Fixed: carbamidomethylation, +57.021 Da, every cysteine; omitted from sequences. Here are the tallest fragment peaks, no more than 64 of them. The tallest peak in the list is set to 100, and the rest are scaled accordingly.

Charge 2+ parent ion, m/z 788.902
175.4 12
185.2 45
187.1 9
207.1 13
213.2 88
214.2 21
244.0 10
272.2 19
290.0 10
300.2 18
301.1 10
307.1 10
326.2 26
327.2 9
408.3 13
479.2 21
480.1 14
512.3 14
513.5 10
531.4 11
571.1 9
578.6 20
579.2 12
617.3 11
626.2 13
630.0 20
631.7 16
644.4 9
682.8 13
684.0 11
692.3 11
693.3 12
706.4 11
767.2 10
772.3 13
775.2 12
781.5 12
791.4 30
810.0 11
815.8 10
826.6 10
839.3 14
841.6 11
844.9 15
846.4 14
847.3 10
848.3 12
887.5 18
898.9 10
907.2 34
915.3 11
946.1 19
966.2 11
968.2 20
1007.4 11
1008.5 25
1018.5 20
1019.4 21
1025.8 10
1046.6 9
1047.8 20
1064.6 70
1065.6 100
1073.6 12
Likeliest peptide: LVIWGTDVN(deam)VATCK (80%); anything else (20%)
Neutral mass: 1575.789 Da
Labelled peaks: 307.1 (y2); 408.3 (y3); 479.2 (y4); 693.3 (y6); 1008.5 (y9); 1065.6 (y10); 682.8 (y12++); 213.2 (b2); 326.2 (b3); 512.3 (b4); 185.2 (a2)

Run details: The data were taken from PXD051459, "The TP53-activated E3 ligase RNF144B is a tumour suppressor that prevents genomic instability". Sample origin: Mus musculus. Protein cleavage by trypsin. The peptide ions were fragmented by HCD; the mass spectrometer was Orbitrap Eclipse. MS2 resolution: low (0.5 m/z tolerance).